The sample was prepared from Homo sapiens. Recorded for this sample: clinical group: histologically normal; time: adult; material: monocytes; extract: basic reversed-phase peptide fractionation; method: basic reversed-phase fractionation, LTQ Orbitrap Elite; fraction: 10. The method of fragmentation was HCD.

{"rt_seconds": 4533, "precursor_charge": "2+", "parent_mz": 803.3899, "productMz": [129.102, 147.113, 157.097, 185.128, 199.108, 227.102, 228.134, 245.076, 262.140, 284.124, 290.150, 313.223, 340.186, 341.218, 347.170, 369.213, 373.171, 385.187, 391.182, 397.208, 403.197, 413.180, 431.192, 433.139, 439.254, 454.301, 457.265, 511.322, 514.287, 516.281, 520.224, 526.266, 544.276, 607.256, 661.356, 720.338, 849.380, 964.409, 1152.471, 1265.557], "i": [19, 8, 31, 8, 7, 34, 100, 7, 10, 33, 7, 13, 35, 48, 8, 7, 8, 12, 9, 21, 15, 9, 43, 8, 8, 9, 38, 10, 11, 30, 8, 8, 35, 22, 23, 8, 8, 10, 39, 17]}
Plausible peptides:
- [Carbamyl]-IAILGMDELSEEDK	99%
Formula: C67H112N16O27S
Calculated monoisotopic mass: 1604.7604 Da
Cleavages seen: 13 of 13
Organism: Homo sapiens
Order taken from the database: none
Labelled peaks: 129.102 is a(1) | 147.113 is y(1) | 157.097 is b(1) | 185.128 is internal AI | 228.134 is b(2) | 245.076 is internal DE | 262.140 is y(2) | 313.223 is a(3) | 341.218 is b(3) | 373.171 is y(3)-H2O | 391.182 is y(3) | 433.139 is internal GMDE | 454.301 is b(4) | 511.322 is b(5) | 520.224 is y(4) | 607.256 is y(5) | 720.338 is y(6) | 849.380 is y(7) | 964.409 is y(8) | 1152.471 is y(10) | 1265.557 is y(11)